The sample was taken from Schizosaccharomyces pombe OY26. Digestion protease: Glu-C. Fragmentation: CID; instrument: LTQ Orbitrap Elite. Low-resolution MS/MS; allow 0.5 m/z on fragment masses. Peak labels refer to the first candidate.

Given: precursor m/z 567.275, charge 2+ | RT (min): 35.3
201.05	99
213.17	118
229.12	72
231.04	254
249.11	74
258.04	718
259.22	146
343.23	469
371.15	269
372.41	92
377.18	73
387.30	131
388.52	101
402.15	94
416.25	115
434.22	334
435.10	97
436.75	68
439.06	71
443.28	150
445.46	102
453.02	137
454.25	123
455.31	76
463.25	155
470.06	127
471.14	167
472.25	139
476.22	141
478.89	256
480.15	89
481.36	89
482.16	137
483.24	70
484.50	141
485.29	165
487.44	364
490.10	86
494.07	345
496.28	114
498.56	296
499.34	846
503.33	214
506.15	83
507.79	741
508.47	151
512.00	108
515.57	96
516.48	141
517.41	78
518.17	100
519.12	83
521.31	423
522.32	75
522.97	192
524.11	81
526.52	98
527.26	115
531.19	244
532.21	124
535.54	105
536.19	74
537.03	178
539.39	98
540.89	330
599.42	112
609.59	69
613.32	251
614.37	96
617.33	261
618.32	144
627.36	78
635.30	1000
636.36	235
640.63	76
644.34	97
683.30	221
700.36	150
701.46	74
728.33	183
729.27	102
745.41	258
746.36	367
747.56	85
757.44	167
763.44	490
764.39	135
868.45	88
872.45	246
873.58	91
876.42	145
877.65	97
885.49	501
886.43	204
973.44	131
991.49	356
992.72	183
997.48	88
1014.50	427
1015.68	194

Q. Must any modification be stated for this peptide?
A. Nope.

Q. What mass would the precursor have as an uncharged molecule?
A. By the relation M = (m/z − 1.00728) × 2, M is 1132.535 Da.

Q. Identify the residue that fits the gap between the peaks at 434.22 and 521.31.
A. The gap is 87.09, which matches serine (S), residue mass 87.03.

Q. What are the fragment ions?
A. 249.11: y2; 377.18: y3; 434.22: y4; 521.31: y5; 635.30: y6; 763.44: y7; 876.42: y8; 991.49: y9; 496.28: y9 2+; 258.04: b3; 371.15: b4; 499.34: b5; 613.32: b6; 700.36: b7; 757.44: b8; 885.49: b9; 1014.50: b10; 507.79: b10 2+; 416.25: y4-H2O; 617.33: y6-H2O; 745.41: y7-H2O; 973.44: y9-H2O; 683.30: b7-NH3; 868.45: b9-NH3; 997.48: b10-NH3; 343.23: a4; 435.10: y4 13C; 522.32: y5 13C; 614.37: b6 13C; 636.36: y6 13C; 701.46: b7 13C; 764.39: y7 13C; 886.43: b9 13C; 1015.68: b10 13C

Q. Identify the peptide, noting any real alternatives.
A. AADLQNSGKET - confident, 99%

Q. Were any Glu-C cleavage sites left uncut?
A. 1, after E10.

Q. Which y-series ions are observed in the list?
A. y2, y3, y4, y5, y6, y7, y8 and y9.